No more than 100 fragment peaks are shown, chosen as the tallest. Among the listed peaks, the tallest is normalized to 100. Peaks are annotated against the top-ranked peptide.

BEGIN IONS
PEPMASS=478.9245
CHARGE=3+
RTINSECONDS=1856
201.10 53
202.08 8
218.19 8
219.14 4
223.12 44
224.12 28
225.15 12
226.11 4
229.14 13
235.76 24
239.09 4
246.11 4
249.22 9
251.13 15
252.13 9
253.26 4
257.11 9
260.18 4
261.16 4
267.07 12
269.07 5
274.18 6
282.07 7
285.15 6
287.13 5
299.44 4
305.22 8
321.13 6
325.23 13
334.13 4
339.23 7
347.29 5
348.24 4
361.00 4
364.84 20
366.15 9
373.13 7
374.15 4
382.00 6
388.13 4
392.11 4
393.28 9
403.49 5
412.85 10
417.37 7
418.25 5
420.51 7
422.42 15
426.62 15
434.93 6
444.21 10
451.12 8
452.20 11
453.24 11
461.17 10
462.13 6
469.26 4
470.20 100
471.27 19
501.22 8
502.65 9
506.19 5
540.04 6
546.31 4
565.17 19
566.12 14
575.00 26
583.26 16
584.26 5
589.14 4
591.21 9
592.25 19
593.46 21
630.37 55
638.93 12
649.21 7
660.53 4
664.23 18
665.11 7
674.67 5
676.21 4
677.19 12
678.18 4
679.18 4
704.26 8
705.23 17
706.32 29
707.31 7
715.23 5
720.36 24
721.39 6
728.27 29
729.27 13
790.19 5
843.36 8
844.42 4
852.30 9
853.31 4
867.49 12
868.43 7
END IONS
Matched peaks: {"y2 +VR": 274.18, "y3 +V": 373.13, "y4 +P": 470.20, "y4 2+": 235.76, "y5 +I": 583.26, "y6 +H": 720.36, "y7 +F": 867.49, "y8 2+ +H": 502.65, "y10 2+ +GS": 575.00, "y11 2+ +Q": 638.93, "b3 +SAQ": 287.13, "b7": 715.23, "b8 +H": 852.30, "b8 2+": 426.62, "y2-NH3": 257.11, "y4-H2O": 452.20, "y4 M+1": 471.27, "y5 M+1": 584.26, "y6 M+1": 721.39, "b8 M+1": 853.31, "y7 M+1": 868.43}
Putative peptide: SAQGSHFHIPVVR
ID confidence: 0.99
Elemental formula: C64H99N21O17
Share of listed intensity explained: 29%
Bonds covered: 9 of 12
Source protein: 23S rRNA (guanosine(2553)-2'-O)-methyltransferase RlmP (rlmP, P94538)
Location: 150-162
Organism: Bacillus subtilis
Measured neutral mass: 1433.752 Da

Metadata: Species: Bacillus subtilis subsp. subtilis NCIB 3610 = ATCC 6051 = DSM 10. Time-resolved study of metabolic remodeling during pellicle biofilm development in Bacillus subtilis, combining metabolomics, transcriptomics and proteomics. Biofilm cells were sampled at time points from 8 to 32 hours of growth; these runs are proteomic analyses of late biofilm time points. Experimental condition: strain: NCIB 3610; material: pellicle biofilm cells; time: 32 h. Protease used: trypsin. The data were collected using HCD fragmentation. Fragments were measured at unit resolution, so match them within 0.5 m/z.